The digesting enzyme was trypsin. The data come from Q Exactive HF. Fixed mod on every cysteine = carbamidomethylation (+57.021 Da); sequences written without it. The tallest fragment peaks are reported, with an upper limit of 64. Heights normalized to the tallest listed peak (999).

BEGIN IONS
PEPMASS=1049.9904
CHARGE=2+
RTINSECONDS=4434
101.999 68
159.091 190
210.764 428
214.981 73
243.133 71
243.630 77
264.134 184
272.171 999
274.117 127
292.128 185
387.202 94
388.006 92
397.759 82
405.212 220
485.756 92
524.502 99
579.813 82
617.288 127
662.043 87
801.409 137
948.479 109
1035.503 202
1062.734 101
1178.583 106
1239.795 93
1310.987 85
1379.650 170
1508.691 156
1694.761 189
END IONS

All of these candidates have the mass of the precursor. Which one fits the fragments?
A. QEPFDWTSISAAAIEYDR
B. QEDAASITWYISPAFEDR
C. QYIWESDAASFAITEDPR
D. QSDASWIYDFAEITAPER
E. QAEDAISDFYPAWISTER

Choice C (QYIWESDAASFAITEDPR). Count of matched b and y ions: 0 for A, 0 for B, 11 for C, 0 for D and 2 for E.

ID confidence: 0.99
Interpreted peaks:
immonium W 159.091
a2 264.134
y2 272.171
b2-H2O 274.117
b2 292.128
y3 387.202
b3 405.212
y5 617.288
y7 801.409
y8 948.479
y9 1035.503
y13 1379.650
y14 1508.691
y15 1694.761